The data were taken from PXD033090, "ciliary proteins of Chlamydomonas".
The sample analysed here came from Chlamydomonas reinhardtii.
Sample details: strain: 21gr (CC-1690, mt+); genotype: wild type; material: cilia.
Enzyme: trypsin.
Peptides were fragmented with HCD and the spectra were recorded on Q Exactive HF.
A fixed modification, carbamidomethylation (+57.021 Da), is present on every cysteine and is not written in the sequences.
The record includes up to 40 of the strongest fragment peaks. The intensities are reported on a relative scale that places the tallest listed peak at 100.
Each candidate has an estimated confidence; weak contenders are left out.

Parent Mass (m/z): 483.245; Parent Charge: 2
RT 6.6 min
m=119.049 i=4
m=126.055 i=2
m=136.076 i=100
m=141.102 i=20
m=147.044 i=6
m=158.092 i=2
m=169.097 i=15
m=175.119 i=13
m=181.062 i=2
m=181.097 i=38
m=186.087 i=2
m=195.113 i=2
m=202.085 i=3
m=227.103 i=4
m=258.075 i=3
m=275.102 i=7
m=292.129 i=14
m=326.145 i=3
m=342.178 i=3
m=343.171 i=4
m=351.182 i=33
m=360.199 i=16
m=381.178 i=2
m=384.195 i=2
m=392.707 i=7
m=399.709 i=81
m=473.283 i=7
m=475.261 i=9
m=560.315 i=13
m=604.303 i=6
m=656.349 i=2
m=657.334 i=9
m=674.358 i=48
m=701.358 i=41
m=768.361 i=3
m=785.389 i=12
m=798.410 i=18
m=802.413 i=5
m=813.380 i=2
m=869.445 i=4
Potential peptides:
#1 YQNSIGQR, probability 99%
Chemical formula: C40H64N14O14
Calculated monoisotopic mass: 964.4726 Da
Share of listed intensity explained: 46%
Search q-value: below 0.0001
Order not fixed by the main ion series: G6-Q7
Marked peaks: 175.119 y1 | 360.199 y3 | 473.283 y4 | 560.315 y5 | 674.358 y6 | 802.413 y7 | 292.129 b2 | 158.092 y1-NH3 | 343.171 y3-NH3 | 656.349 y6-H2O | 657.334 y6-NH3 | 785.389 y7-NH3 | 392.707 y7-H2O 2+ | 275.102 b2-NH3 | 186.087 internal-GQ | 136.076 imm. Y